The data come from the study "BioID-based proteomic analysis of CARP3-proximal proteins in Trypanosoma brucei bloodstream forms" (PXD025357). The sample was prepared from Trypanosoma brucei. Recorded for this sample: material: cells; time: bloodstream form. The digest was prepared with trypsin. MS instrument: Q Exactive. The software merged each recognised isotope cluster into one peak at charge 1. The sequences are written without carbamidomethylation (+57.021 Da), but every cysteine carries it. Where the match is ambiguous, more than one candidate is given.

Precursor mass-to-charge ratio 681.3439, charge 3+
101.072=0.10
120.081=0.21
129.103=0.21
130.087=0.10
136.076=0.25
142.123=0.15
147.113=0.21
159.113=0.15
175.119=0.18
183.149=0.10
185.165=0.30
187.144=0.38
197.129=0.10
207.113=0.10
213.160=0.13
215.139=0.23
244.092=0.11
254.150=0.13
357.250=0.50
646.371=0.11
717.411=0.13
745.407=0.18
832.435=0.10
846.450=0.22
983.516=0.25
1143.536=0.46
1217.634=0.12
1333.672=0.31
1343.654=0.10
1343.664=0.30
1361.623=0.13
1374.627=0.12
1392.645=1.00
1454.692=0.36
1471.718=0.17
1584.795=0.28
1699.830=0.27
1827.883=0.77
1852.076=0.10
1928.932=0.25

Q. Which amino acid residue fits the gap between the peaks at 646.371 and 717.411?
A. Observed 71.040, residue mass 71.037, matched to alanine (A).

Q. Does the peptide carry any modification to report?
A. No modifications to list.

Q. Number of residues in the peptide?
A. Peptide length = 19 residues.

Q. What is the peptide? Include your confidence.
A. LTGADIQSICHEAGMLAVR, 99%

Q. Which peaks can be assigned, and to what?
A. y17 1827.883 | y10 1143.536 | a2 187.144 | y13-NH3 1454.692 | y14 1584.795 | y15 1699.830 | y18 1928.932 | y9 983.516 | b2 215.139 | y8 846.450 | y1 175.119 | y13 1471.718 | y7 717.411 | b3-H2O 254.150 | y6 646.371 | GAD internal 244.092 | b2-H2O 197.129 | y12 1343.654 | imm. Q 101.072

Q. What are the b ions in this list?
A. b2.